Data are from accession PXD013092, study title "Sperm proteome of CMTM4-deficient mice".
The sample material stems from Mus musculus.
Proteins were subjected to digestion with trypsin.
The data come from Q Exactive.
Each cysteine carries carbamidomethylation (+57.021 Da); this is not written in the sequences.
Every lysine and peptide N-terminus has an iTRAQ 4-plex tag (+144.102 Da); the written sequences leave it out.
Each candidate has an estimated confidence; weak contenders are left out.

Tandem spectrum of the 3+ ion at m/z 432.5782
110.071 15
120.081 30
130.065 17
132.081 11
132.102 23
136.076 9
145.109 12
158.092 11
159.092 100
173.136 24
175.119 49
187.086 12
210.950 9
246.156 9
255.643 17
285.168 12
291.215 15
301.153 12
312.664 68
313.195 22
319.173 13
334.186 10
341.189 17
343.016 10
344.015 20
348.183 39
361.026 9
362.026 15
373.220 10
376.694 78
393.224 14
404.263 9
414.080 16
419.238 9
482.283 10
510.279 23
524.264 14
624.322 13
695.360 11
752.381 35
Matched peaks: 132.102 [y1]; 373.220 [b2]; 510.279 [b3]; 255.643 [b3^2]; 624.322 [b4]; 312.664 [b4^2]; 695.360 [b5]; 348.183 [b5^2]; 752.381 [b6]; 376.694 [b6^2]; 482.283 [a3]; 110.071 [imm. H]; 159.092 [imm. W]; 145.109 [tag ion]
Possible sequences:
* DLHNAGILWL, almost certain
Mods: only the fixed ones; Formula: C58[13C]3H94N15[15N]O15; Theoretical neutral mass: 1294.7156 Da; Error: -2.1 ppm; Backbone bonds with an ion: 6 of 9; Source protein: Alpha-N-acetylgalactosaminide alpha-2,6-sialyltransferase 2 (St6galnac2, P70277); Species: Mus musculus; Observed mass: 1294.713 Da; Peptide ends: one end was not made by the enzyme; Order not fixed by the main ion series: D1-L2, I7-W9